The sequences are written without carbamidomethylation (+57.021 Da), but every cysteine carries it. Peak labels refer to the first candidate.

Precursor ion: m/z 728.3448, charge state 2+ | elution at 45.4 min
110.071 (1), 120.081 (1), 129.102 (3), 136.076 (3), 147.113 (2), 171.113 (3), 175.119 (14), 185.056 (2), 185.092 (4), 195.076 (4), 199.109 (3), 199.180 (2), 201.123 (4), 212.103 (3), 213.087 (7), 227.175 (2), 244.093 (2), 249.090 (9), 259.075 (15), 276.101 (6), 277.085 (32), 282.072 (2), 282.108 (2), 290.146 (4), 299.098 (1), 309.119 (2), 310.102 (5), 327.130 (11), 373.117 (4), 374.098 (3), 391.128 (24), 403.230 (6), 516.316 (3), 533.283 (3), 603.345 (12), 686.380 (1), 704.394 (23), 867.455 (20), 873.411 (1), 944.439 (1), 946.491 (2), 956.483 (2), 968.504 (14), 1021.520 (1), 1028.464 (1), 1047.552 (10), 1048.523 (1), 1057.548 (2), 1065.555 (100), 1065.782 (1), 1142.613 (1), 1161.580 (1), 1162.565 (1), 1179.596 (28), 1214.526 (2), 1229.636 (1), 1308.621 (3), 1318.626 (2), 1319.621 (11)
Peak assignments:
y1 +R 175.119
y2 +D 290.146
y3 +L 403.230
y4 +I 516.316
y5 +S 603.345
y6 +T 704.394
y7 +Y 867.455
y8 +T 968.504
y9 +P 1065.555
y9++ 533.283
y10 +N 1179.596
b2 +M(ox)E 277.085
b3 +N 391.128
y6-H2O 686.380
y9-H2O 1047.552
y9-NH3 1048.523
y10-H2O 1161.580
y10-NH3 1162.565
b2-CH4SO 213.087
b2-H2O 259.075
b3-CH4SO 327.130
b3-H2O 373.117
b3-NH3 374.098
a2 249.090
internal PT-CO 171.113
internal PT 199.109
internal IL-CO 199.180
internal SI 201.123
internal NP 212.103
internal IL 227.175
internal EN 244.093
imm(Y) 136.076
Ranked matches:
- M(ox)ENPTYTSILDR (99%)
PTMs: oxidation on M1
Precursor mass error: +2.7 ppm
Cleavages seen: 10 of 11
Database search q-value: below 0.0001
Protein: Uncharacterized protein (SMACR_01844, A0A8S9A3L2)
Residues: 377-388
Protein's organism: Sordaria macrospora
Residues whose order the peaks leave open: M1-E2

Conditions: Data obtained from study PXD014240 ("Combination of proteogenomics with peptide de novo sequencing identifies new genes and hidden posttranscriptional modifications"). The sample under study is from Sordaria macrospora. Sample details: strain: R19027 (wild type); genotype: wild type; genome: PRJNA391581; material: mycelium; time: 7 days; medium: BMM liquid medium; method: trypsin digestion, pH 8. Enzyme: trypsin.